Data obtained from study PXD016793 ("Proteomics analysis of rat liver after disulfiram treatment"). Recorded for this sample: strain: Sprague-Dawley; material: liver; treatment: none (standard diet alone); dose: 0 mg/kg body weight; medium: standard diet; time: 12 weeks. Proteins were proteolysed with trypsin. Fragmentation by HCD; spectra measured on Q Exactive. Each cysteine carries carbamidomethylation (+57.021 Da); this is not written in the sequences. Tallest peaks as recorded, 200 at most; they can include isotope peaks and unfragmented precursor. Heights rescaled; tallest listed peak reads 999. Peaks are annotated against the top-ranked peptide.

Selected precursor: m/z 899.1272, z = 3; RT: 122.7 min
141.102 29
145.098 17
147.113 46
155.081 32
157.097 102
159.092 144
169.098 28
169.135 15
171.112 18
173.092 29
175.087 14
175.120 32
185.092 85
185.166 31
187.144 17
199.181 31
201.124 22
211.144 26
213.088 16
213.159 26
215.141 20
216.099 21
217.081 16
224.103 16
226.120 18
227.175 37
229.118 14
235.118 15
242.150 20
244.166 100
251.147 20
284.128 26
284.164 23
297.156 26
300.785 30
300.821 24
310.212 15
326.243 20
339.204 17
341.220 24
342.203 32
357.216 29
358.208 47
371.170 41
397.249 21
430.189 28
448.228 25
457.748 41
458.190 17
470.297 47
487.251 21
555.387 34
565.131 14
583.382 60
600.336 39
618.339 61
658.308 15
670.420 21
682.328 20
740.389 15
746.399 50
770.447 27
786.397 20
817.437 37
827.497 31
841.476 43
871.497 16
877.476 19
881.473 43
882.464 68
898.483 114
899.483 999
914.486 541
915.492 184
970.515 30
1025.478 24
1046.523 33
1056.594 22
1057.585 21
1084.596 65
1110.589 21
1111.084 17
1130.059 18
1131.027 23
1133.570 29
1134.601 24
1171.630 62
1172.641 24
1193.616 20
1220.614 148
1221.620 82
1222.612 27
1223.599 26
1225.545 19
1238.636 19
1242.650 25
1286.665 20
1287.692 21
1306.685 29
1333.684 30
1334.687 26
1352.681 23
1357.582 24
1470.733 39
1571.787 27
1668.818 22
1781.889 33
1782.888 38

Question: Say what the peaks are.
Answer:
175.120	y1 +R
448.228	y3 +CL
618.339	y5 +GL
746.399	y6 +Q
817.437	y7 +A
914.486	y8 +P
457.748	y8^2
1084.596	y10 +GL
1171.630	y11 +S
1242.650	y12 +A
1110.589	y21^2
173.092	b2 +AT
1025.478	b10
1352.681	b13 +VLD
1668.818	b17
1781.889	b18 +L
155.081	b2-H2O
284.128	b3-H2O
458.190	b5-H2O
145.098	a2
216.099	ASG internal
297.156	PAQ internal
339.204	GLPA internal
915.492	y8 13C
1111.084	y21^2 13C
1172.641	y11 13C
1782.888	b18 13C

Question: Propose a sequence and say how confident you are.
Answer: ATESSPLTTHVLDTASGLPAQGLCLR
Reliability: almost certain
Probable co-eluting peptide: SPWSM[Oxidation]DENLM[Oxidation]HISYEAGILENPK/3 at m/z 898.41, with y1 147.113, b2 185.092, y2 244.166, y3 358.208, b3 371.170, y4 487.251, y5 600.336, y8 841.476, y9 970.515, y11 1220.614